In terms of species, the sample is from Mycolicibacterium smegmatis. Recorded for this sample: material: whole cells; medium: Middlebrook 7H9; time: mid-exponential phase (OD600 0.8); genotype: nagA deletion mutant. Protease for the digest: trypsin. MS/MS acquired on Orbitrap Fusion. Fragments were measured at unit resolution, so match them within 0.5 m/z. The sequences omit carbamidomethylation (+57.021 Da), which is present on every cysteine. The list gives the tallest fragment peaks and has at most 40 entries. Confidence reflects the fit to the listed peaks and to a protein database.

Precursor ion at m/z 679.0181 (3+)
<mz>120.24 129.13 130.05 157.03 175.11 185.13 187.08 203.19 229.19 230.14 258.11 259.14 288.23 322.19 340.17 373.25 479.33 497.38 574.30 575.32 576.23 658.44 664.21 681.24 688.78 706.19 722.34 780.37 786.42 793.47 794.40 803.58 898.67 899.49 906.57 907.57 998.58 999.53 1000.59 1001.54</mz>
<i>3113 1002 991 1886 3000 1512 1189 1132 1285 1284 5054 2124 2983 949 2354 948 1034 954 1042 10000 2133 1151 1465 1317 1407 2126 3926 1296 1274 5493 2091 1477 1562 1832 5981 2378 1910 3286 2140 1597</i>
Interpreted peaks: y1+ +R (175.11) | y2+ +F (322.19) | y5+ +PGV (575.32) | y5++ (288.23) | y6+ +F (722.34) | y7+ +A (793.47) | y8+ +L (906.57) | b2+ +SD (203.19) | y1-H2O+ (157.03) | b2-H2O+ (185.13) | imm. F (120.24) | y5+ isotope (576.23) | y7+ isotope (794.40) | y8+ isotope (907.57)
Sequence: SDFPNQINNVLAFPGVFR
Est. probability: 0.90
PTMs: none; Monoisotopic mass: 2034.0323 Da; Bond coverage: 7 of 17; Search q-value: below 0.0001; Measured neutral mass: 2034.032 Da